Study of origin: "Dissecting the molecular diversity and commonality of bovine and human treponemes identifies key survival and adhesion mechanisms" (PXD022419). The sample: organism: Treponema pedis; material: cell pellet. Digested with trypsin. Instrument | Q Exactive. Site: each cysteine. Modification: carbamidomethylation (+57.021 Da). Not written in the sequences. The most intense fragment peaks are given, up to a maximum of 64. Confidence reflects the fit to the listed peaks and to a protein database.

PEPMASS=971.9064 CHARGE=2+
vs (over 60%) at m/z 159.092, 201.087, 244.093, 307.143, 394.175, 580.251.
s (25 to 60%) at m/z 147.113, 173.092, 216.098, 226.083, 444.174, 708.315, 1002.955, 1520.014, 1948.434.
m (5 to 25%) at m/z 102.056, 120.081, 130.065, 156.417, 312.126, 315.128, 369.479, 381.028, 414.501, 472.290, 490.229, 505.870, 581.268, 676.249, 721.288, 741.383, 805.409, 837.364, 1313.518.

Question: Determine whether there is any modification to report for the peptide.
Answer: Nope.

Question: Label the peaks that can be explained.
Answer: y1 = 147.113, y2 = 307.143, y3 = 394.175, y4 = 580.251, y5 = 708.315, y6 = 837.364, b2 = 201.087, b3 = 315.128, b4 = 444.174, a2 = 173.092, int(NT) = 216.098, int(EN-H2O) = 226.083, int(EN) = 244.093, E immonium = 102.056, F immonium = 120.081, W immonium = 159.092

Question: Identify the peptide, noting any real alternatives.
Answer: AENEWNNTFEQWSCK
Confidence: near certain, 99%